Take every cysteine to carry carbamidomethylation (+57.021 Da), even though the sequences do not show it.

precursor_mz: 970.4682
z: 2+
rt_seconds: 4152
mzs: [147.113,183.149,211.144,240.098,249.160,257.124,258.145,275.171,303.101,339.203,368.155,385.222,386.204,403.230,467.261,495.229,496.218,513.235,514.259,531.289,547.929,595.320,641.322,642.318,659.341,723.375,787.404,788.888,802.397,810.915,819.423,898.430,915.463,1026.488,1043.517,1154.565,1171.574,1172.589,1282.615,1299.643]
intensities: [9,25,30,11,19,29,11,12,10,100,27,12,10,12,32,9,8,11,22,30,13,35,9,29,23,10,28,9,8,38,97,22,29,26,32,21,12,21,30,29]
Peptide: QQQQQQQQQQQQQQK
Estimated confidence: confident, 99%
Lower-ranked matches: none
Calculated monoisotopic mass: 1938.9256 Da
Source protein: Protein FAM171B (FAM171B, Q6P995)
Protein positions: 43-57
Taxon: Homo sapiens
Precursor neutral mass: 1938.922 Da
Interpreted peaks:
147.11 y1
240.10 b2-NH3
257.12 b2
258.15 y2-NH3
275.17 y2
368.16 b3-NH3
386.20 y3-NH3
403.23 y3
495.23 b4-H2O
496.22 b4-NH3
513.24 b4
514.26 y4-NH3
531.29 y4
642.32 y5-NH3
659.34 y5
787.40 y6
898.43 y7-NH3
915.46 y7
1026.49 y8-NH3
1043.52 y8
1154.57 y9-NH3
1171.57 y9
1282.62 y10-NH3
1299.64 y10

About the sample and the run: Sample from Homo sapiens. Dissociation method: HCD.